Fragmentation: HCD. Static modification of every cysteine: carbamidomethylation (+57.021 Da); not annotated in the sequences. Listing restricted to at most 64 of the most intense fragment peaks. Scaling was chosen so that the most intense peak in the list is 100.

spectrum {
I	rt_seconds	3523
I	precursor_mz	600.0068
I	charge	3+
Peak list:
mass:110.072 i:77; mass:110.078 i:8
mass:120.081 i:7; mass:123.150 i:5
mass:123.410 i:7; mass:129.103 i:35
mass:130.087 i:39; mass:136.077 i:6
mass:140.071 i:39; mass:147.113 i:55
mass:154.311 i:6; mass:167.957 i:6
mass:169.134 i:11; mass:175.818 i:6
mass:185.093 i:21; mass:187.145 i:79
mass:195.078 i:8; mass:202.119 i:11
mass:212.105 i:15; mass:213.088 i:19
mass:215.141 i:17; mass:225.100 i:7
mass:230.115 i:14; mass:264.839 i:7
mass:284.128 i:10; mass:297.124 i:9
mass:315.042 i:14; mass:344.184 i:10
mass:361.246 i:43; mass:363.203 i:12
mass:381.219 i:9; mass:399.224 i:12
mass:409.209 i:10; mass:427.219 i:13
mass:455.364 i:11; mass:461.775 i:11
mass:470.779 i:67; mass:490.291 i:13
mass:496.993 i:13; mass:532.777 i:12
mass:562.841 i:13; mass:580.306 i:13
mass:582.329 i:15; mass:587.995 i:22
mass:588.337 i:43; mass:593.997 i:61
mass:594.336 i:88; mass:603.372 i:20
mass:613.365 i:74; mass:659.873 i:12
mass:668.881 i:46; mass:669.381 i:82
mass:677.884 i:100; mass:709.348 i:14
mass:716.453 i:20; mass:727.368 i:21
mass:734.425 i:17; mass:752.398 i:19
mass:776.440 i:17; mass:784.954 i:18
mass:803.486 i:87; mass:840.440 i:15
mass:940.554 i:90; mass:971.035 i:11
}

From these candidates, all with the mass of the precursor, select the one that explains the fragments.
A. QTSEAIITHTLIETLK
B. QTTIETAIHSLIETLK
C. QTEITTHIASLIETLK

Answer: B (QTTIETAIHSLIETLK). The b and y ion matches total 7 for A, 14 for B and 10 for C.

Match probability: 0.99
Fragment annotation: 677.88 (y12^2), 940.55 (y8), 594.34 (parent-17^3), 803.49 (y7), 669.38 (y12-17^2), 187.15 (internal TI-28), 110.07 (imm(H)), 613.37 (y11^2), 470.78 (y8^2), 594.00 (parent-18^3), 147.11 (y1), 668.88 (y12-18^2), 361.25 (y3), 130.09 (y1-17), 129.10 (y1-18), 727.37 (b7-18), 603.37 (y5), 716.45 (y6), 213.09 (b2-17), 784.95 (y14^2), 734.43 (y13^2), 776.44 (y14-17^2), 215.14 (internal TI), 212.11 (b2-18), 840.44 (b8-18), 230.12 (b2), 427.22 (b4-17), 562.84 (y10^2), 490.29 (y4), 532.78 (b10-18^2), 202.12 (a2), 461.78 (y8-18^2), 344.18 (internal TIE), 225.10 (internal HS)